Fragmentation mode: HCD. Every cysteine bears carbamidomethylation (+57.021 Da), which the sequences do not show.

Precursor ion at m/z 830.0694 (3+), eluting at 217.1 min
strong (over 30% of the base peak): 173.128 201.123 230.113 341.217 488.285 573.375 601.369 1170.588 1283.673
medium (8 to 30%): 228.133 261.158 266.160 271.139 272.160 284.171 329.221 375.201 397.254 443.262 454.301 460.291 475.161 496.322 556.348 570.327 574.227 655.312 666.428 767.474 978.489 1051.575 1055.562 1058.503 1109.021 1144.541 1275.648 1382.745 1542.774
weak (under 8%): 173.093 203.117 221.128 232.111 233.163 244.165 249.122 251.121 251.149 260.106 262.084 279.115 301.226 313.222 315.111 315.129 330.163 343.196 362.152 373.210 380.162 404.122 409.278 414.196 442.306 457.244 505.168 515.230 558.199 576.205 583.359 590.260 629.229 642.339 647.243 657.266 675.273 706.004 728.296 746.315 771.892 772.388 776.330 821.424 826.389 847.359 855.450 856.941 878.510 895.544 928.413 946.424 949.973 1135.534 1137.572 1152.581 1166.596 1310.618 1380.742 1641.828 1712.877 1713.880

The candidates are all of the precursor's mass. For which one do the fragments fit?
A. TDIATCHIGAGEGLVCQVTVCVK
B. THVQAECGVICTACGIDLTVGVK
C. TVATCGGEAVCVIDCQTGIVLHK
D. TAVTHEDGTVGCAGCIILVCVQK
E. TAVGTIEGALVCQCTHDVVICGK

Candidate C: TVATCGGEAVCVIDCQTGIVLHK. A count of matched b and y ions gives 1 for A, 0 for B, 28 for C, 5 for D and 3 for E.

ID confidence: very high
Assigned peaks:
int(AT) 173.093
a2 173.128
b2 201.123
int(QT) 230.113
int(VC-CO) 232.111
a3 244.165
int(LH) 251.149
int(VC) 260.106
int(TC) 262.084
y2-H2O 266.160
b3 272.160
y2 284.171
int(GGEA) 315.129
b4 373.210
y3 397.254
int(DCQ) 404.122
y4 496.322
int(DCQT) 505.168
b5-H2O 515.230
b6 590.260
y11++ 642.339
y6 666.428
y7 767.474
y13++ 771.892
y13++ iso1 772.388
b8 776.330
y14++ 821.424
b9 847.359
y15++ 856.941
y8-NH3 878.510
b10-H2O 928.413
b10 946.424
y17++ 949.973
y18++ 978.489
y9 1055.562
y19++ 1058.503
y20++ 1109.021
y21-H2O++ 1135.534
y21++ 1144.541
y10-H2O 1152.581
y10 1170.588
y11 1283.673
y12 1382.745
y13 1542.774
y14 1641.828
y15 1712.877
y15 iso1 1713.880